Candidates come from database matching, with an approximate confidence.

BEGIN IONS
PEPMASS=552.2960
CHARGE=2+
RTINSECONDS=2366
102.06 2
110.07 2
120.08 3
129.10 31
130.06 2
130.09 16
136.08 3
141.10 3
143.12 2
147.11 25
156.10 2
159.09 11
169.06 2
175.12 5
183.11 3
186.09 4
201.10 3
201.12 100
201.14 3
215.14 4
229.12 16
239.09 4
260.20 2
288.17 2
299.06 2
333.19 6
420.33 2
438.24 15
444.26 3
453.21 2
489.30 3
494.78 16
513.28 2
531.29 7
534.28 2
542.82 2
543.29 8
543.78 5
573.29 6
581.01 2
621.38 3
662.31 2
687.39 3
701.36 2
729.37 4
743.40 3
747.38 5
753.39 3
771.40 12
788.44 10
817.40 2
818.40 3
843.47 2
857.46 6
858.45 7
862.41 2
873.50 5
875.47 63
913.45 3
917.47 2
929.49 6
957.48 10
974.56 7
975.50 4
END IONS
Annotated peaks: y1 = 147.11; y2 = 333.19; y4 = 531.29; y5 = 687.39; y6 = 788.44; y7 = 875.47; y7^2 = 438.24; y8^2 = 494.78; b2 = 229.12; b5 = 573.29; b7 = 771.40; b8 = 957.48; y1-H2O = 129.10; y1-NH3 = 130.09; y4-H2O = 513.28; y7-H2O = 857.46; y7-NH3 = 858.45; b7-H2O = 753.39; a2 = 201.12; a7 = 743.40; prec-H2O^2 = 543.29; prec-NH3^2 = 543.78; imm W = 159.09
Hits:
#1 DISTRPTWK - 0.99
Modifications: none | Elemental formula: C49H78N14O15 | Monoisotopic mass: 1102.5771 Da | Precursor error: +0.3 ppm | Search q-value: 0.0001 | Precursor neutral mass: 1102.577 Da | Order taken from the database: P6-T7

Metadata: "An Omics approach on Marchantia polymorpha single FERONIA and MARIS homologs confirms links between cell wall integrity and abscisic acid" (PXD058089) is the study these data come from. The sample was obtained from Marchantia polymorpha. Sample details: run type: fraction series; material: thallus with rhizoids; pooled conditions: Tak-1, Tak-2, Mpfer-1, Mpmri-1; extract: strong cation exchange fractionation; fraction: SCX fraction 8. Digestion protease: trypsin. Fragment spectra were generated by HCD and measured on Q Exactive Plus.